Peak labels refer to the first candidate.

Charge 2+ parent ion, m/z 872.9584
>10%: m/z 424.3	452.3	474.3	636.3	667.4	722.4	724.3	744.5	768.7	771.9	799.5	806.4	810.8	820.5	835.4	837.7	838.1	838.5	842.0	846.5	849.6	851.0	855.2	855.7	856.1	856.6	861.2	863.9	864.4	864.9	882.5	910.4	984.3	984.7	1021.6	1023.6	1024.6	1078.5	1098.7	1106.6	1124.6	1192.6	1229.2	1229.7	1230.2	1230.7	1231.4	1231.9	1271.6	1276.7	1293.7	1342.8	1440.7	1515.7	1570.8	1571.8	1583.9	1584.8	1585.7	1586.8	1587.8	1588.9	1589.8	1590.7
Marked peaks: a1 424.3 | b1 452.3 | y4 474.3 | b3 667.4 | y6 722.4 | b4 724.3 | y7 835.4 | precursor-H2O²⁺ 864.4 | a5 882.5 | b5 910.4 | y8 1021.6 | b6 1023.6 | b6 M+1 1024.6 | y9 1078.5 | b7-H2O 1106.6 | b7 1124.6 | y10 1192.6 | b8 1271.6 | y11 1293.7 | b9 1342.8 | b11 1570.8
Sequence: [TMTpro]-FTNGWITFANNR (99%)
Modified residues: a TMTpro tag on the N-terminus | Molecular formula: C74[13C]7H118N20[15N]2O21 | Calculated mass: 1743.9017 Da | Mass error: +0.3 ppm | Protein match: Aminopeptidase N (KY5_2765, A0A291Q8I6) | Species: Streptomyces formicae | Precursor neutral mass: 1743.902 Da

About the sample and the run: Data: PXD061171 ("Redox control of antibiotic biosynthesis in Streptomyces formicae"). The analysed material came from Streptomyces formicae. Sample details: material: whole-cell biomass; medium: SFM agar; time: 5 days growth. The proteins were cleaved with trypsin. These are CID spectra acquired on Orbitrap Eclipse. Fragment m/z values are accurate only to about 0.5.